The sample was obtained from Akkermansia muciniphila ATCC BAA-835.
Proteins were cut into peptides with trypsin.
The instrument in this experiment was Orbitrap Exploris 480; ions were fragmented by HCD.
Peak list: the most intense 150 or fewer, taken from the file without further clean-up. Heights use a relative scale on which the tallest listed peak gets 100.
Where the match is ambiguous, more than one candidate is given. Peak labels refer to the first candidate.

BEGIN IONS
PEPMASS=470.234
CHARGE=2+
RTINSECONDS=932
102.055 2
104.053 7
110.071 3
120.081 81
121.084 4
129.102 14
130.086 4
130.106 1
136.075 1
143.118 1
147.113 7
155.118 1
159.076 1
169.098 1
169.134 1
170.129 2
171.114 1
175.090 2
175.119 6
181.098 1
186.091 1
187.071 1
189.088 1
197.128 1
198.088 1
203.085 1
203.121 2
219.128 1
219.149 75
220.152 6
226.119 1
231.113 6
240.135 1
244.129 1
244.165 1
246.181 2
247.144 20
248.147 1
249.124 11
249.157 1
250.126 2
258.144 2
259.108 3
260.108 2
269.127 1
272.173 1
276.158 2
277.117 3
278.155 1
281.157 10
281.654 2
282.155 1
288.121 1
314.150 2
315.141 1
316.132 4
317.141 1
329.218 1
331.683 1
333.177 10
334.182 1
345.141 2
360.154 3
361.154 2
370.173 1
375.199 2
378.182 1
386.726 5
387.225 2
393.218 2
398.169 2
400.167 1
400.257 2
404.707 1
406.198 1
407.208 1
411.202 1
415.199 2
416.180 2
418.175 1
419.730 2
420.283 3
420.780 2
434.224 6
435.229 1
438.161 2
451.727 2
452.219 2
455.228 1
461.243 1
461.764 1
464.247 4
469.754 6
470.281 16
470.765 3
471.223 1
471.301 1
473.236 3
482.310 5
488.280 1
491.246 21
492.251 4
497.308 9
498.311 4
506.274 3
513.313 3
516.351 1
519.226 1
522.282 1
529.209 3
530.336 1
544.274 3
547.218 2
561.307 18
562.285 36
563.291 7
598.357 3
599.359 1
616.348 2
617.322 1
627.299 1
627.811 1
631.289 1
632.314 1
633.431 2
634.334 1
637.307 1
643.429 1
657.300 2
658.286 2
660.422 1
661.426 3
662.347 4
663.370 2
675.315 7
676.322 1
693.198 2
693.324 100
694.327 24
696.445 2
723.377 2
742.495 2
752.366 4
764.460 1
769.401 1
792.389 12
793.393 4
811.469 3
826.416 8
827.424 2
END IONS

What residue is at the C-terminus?
The residue is lysine (K).

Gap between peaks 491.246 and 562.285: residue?
A residue mass of 71.037, that of alanine (A), matches the observed gap of 71.039.

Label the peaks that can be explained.
147.113 [y1 +K] | 276.158 [y2 +E] | 333.177 [y3 +G] | 434.224 [y4 +T] | 491.246 [y5 +G] | 562.285 [y6 +A] | 693.324 [y7 +M] | 792.389 [y8 +V] | 247.144 [b2 +FV] | 378.182 [b3 +M] | 129.102 [y1-H2O] | 130.086 [y1-NH3] | 258.144 [y2-H2O] | 473.236 [y5-H2O] | 544.274 [y6-H2O] | 675.315 [y7-H2O] | 219.149 [a2] | 159.076 [int(GT)] | 175.090 [int(MA-CO)] | 187.071 [int(GE)] | 203.085 [int(MA)] | 260.108 [int(MAG)] | 288.121 [int(TGE)] | 345.141 [int(GTGE)] | 361.154 [int(MAGT)] | 102.055 [E immonium] | 104.053 [M immonium] | 120.081 [F immonium] | 121.084 [F immonium 13C] | 130.106 [y1-H2O 13C] | 220.152 [a2 13C] | 248.147 [b2 13C] | 334.182 [y3 13C] | 435.229 [y4 13C] | 492.251 [y5 13C] | 563.291 [y6 13C] | 676.322 [y7-H2O 13C] | 694.327 [y7 13C] | 793.393 [y8 13C]

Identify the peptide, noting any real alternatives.
FVMAGTGEK [99%]

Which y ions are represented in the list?
y1, y2, y3, y4, y5, y6, y7 and y8.

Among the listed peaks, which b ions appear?
b2 and b3.

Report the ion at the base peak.
m/z 693.324 represents y7, namely the last 7 residues (MAGTGEK), charge 1+.